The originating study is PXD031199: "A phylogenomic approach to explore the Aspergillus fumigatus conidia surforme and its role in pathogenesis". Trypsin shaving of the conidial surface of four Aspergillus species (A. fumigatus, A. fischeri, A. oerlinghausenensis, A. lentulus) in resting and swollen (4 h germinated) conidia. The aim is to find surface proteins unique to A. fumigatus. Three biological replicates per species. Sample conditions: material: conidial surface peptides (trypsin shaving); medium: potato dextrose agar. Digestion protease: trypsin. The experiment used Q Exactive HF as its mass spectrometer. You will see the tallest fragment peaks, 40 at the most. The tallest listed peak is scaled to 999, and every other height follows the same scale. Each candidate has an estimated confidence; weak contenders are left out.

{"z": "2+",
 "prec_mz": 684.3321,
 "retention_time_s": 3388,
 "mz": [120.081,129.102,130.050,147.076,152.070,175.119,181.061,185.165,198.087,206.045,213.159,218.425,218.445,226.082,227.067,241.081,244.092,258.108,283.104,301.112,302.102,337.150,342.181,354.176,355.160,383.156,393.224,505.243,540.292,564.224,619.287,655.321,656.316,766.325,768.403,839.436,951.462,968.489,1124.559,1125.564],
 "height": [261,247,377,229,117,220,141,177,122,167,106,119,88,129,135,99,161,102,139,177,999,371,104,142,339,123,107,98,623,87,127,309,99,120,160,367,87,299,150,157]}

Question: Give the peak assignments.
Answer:
y4+ 540.29
y7+ 839.44
y5+ 655.32
y8+ 968.49
immonium F 120.08
y1+ 175.12
b3+ 301.11
b2+ 244.09
y6+ 768.40
y10+ iso1 1125.56
y10+ 1124.56
b3-H2O+ 283.10
b2-NH3+ 227.07
b2-H2O+ 226.08
b4-NH3+ 383.16
y3+ 393.22
y8-NH3+ 951.46

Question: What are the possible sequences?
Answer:
#1 QDGVEAIDFFAR [0.99]